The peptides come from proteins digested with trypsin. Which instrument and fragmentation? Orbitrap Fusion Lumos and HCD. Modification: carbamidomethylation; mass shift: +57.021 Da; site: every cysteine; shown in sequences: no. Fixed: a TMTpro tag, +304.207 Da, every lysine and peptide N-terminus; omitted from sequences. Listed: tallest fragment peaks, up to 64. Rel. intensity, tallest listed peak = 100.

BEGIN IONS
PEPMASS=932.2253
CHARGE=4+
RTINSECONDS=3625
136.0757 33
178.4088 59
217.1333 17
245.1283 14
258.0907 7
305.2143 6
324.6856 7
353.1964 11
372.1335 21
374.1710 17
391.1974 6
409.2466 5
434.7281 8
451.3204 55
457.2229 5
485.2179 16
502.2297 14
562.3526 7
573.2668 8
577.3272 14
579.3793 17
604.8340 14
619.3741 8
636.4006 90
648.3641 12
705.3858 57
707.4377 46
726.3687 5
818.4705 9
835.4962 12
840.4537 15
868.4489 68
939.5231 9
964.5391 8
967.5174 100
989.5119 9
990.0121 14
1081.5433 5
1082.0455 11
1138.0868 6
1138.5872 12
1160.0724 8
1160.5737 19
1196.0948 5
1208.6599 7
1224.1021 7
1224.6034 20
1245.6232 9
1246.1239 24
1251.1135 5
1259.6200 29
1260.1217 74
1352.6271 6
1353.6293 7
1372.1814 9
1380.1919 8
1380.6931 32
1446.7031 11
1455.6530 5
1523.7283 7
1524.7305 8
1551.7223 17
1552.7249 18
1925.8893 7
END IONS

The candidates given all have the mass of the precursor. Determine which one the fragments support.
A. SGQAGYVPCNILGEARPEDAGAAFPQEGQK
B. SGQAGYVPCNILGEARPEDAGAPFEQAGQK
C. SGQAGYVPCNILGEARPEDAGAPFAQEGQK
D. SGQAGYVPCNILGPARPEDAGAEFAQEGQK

B, that is, SGQAGYVPCNILGEARPEDAGAPFEQAGQK. A count of matched b and y ions gives 18 for A, 21 for B, 19 for C and 13 for D.

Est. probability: 99%
Peak assignments:
Y immonium: 136.0757
internal PF-28: 217.1333
internal PF: 245.1283
internal PC: 258.0907
intact tag: 305.2143
internal PCN: 372.1335
internal PFE: 374.1710
internal AGYV: 391.1974
y1: 451.3204
internal PCNI: 485.2179
internal PFEQ: 502.2297
y2-17: 562.3526
internal PFEQA: 573.2668
b3: 577.3272
y2: 579.3793
y8^2: 604.8340
y3-17: 619.3741
y3: 636.4006
b4: 648.3641
b5: 705.3858
y4: 707.4377
y5-17: 818.4705
y5: 835.4962
a6: 840.4537
b6: 868.4489
a7: 939.5231
y6: 964.5391
b7: 967.5174
b16^2: 989.5119
b16^2 M+1: 990.0121
y18^2: 1081.5433
y18^2 M+1: 1082.0455
y19^2: 1138.0868
y19^2 M+1: 1138.5872
b19^2: 1160.0724
b19^2 M+1: 1160.5737
y8: 1208.6599
b21^2: 1224.1021
b9: 1224.6034
b22-17^2: 1251.1135
b22^2: 1259.6200
b22^2 M+1: 1260.1217
y23^2: 1380.1919